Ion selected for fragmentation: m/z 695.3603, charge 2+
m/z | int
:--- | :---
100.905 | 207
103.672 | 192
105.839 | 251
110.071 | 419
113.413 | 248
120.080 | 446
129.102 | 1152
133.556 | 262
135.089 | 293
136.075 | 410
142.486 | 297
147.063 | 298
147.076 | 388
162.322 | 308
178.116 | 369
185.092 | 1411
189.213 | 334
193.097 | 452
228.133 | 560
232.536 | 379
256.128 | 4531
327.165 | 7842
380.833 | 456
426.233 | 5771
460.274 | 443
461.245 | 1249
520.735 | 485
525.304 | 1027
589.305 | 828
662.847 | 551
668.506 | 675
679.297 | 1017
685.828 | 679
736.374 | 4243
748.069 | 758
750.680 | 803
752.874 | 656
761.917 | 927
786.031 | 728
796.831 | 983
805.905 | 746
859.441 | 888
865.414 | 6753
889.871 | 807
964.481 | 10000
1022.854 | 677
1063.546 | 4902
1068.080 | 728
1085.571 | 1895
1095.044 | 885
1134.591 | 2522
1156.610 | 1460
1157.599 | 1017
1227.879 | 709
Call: (+42.01)-AAAAVVEFQRAQS
Reliability: confident
Mods: acetylation on the N-terminus
Chemical formula: C60H96N18O20
Theoretical neutral mass: 1388.7048 Da
Ion assignments:
461.25 → y4
589.31 → y5
736.37 → y6
865.41 → y7
964.48 → y8
1063.55 → y9
1134.59 → y10
185.09 → b2
256.13 → b3
327.17 → b4
426.23 → b5
525.30 → b6
1085.57 → b10
1156.61 → b11
228.13 → a3
120.08 → Imm-F

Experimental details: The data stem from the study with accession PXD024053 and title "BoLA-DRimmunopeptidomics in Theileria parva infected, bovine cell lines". Derived from Bos taurus. Immunopeptidomics of Theileria parva-infected bovine lymphocyte cell lines with defined BoLA genotypes, to identify parasite peptides presented by BoLA-I and BoLA-DR as candidate T-cell antigens. These runs hold BoLA-DR (ILA-21) eluted peptides from individual cell lines, split into pooled odd and even HPLC fractions. Digestion protocol: none (no protease).